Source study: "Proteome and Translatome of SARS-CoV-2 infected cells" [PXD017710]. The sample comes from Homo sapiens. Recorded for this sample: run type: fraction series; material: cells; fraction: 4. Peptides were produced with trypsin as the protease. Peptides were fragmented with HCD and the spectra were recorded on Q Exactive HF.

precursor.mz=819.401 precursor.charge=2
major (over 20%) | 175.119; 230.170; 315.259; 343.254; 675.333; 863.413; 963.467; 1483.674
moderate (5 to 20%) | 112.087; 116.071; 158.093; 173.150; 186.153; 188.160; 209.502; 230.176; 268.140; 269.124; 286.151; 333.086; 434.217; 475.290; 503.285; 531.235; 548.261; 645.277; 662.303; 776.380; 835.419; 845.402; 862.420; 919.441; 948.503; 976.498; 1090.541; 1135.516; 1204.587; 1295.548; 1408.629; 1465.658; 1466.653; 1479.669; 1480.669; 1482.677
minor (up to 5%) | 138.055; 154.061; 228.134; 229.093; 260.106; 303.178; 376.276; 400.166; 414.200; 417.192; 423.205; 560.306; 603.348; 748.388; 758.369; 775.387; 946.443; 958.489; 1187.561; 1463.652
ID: (tmt)-LC(cam)GDTSLNNMQR
Conf.: 99%
Chemical formula: C62[13C]4H113N20[15N]O23S2
Calculated mass: 1636.7864 Da
Explained intensity: 76%
Bonds covered: 11 of 11
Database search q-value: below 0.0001
From protein: Importin-5 (IPO5, O00410)
Protein positions: 265-276
Neutral mass: 1636.787 Da
Order not fixed by the main ion series: none
Assignments: y1 at 175.119, y2 at 303.178, y3 at 434.217, y4 at 548.261, y5 at 662.303, y6 at 775.387, y7 at 862.420, y8 at 963.467, y10 at 1135.516, y11 at 1295.548, b1 at 343.254, b2 at 503.285, b3 at 560.306, b4 at 675.333, b5 at 776.380, b6 at 863.413, b7 at 976.498, b8 at 1090.541, b9 at 1204.587, y1-NH3 at 158.093, y2-NH3 at 286.151, y3-NH3 at 417.192, y4-NH3 at 531.235, y5-NH3 at 645.277, y8-NH3 at 946.443, b5-H2O at 758.369, b6-H2O at 845.402, b7-H2O at 958.489, b9-NH3 at 1187.561, a1 at 315.259, a2 at 475.290, a5 at 748.388, a6 at 835.419, a7 at 948.503, internal-LN at 228.134, internal-NN at 229.093, internal-MQ at 260.106, internal-C(cam)GD at 333.086, immonium R-NH3 at 112.087, intact tag at 230.170